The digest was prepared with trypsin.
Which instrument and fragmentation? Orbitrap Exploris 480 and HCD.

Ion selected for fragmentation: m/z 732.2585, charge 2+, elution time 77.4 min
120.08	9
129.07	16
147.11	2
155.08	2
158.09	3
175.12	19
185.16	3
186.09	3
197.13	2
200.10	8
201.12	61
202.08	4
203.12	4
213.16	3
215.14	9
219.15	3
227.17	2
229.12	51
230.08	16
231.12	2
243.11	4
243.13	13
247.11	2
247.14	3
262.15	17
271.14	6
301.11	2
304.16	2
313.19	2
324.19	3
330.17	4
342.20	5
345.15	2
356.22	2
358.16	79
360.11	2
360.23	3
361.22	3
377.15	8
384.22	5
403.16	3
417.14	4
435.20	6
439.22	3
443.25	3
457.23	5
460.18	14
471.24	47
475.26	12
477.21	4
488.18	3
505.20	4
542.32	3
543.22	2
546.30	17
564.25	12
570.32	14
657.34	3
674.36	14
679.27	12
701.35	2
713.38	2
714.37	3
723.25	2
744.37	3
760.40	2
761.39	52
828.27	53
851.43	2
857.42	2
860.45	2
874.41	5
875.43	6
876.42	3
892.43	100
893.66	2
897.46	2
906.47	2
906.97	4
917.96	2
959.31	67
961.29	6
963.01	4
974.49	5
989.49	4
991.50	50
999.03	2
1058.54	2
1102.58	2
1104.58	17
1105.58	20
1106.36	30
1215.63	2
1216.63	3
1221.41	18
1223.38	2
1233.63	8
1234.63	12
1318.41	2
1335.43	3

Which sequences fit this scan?
  GANDFMC(mmts)DEMER, probability 99%

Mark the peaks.
| m/z | ion |
|---|---|
| 120.08 | imm F |
| 129.07 | b2 |
| 158.09 | y1-NH3 |
| 175.12 | y1 |
| 243.11 | b3 |
| 301.11 | internal AND |
| 304.16 | y2 |
| 377.15 | internal NDF |
| 435.20 | y3 |
| 477.21 | a5 |
| 488.18 | b5-NH3 |
| 505.20 | b5 |
| 564.25 | y4 |
| 679.27 | y5 |
| 723.25 | parent-H2O^2 |
| 828.27 | y6 |
| 959.31 | y7 |
| 1221.41 | y9 |
| 1318.41 | y10-NH3 |
Likely co-fragmented peptide: DIELVMSQANVSR/2 at m/z 731.38, with b2 229.12, y2 262.15, b3 358.16, y3 361.22, b4 471.24, y4 475.26, y5 546.30, b5 570.32, y6 674.36, y7 761.39, y8 892.43, y9 991.50, y10 1104.58, y11 1233.63